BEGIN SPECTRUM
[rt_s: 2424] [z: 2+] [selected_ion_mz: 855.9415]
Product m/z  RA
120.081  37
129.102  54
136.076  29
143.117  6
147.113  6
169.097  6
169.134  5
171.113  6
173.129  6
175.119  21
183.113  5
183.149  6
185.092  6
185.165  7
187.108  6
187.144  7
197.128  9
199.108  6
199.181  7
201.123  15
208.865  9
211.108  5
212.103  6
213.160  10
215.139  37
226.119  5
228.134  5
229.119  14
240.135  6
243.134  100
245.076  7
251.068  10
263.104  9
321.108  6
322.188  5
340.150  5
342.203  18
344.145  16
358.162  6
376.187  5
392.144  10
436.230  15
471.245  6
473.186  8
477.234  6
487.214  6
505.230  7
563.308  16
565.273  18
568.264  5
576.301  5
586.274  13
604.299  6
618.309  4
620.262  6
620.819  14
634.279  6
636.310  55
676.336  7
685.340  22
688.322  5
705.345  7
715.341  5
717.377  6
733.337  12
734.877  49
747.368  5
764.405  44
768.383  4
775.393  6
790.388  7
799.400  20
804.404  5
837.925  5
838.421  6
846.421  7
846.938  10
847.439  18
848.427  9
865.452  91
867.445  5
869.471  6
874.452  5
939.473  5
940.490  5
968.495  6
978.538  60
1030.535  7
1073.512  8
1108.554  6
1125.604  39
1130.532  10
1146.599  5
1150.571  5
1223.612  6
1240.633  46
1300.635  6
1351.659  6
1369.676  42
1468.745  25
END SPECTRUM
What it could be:
1. IEVEDFLTKAENFR | confident, 99%
Chemical formula: C77H119N19O25
Explained intensity: 72%
Bond coverage: 13 of 13
Measured neutral mass: 1709.868 Da
Stretches of unproven order: none
Matched peaks: b2 at 243.134, y7 at 865.452, y8 at 978.538, y5 at 636.310, y12^2 at 734.877, y10 at 1240.633, y6 at 764.405, y11 at 1369.676, y9 at 1125.604, immonium F at 120.081, a2 at 215.139, y12 at 1468.745, y11^2 at 685.340, y1 at 175.119, y13^2 at 799.400, y4 at 565.273, b3 at 342.203, precursor-18^2 iso1 at 847.439, y9^2 at 563.308, internal VED at 344.145, y3 at 436.230, internal EV-28 at 201.123, y10^2 at 620.819, internal EV at 229.119, b5 at 586.274, b6 at 733.337, precursor-18^2 at 846.938, internal EDF at 392.144, y7-17 at 848.427, internal DF at 263.104, internal EVED at 473.186, internal ED at 245.076, y11-18^2 at 676.336, internal EDFL at 505.230, a6 at 705.345, b7 at 846.421, y13-18^2 at 790.388, y11-18 at 1351.659, b4 at 471.245, internal EVE at 358.162, internal DFLT at 477.234, y10-17 at 1223.612, internal EV-18 at 211.108, b10 at 1146.599, y2 at 322.188, b5-18 at 568.264, internal DFL at 376.187, internal EVE-18 at 340.150

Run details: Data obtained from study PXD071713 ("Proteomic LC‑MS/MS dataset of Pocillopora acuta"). Sampled organism(s): Pocillopora acuta. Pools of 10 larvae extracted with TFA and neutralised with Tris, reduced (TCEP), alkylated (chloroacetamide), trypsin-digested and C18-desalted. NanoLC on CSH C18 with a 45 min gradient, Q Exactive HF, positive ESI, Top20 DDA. Experimental condition: material: whole larvae (pool of 10); time: planula larva. enzyme=trypsin. How were the spectra acquired? On Q Exactive HF, using HCD.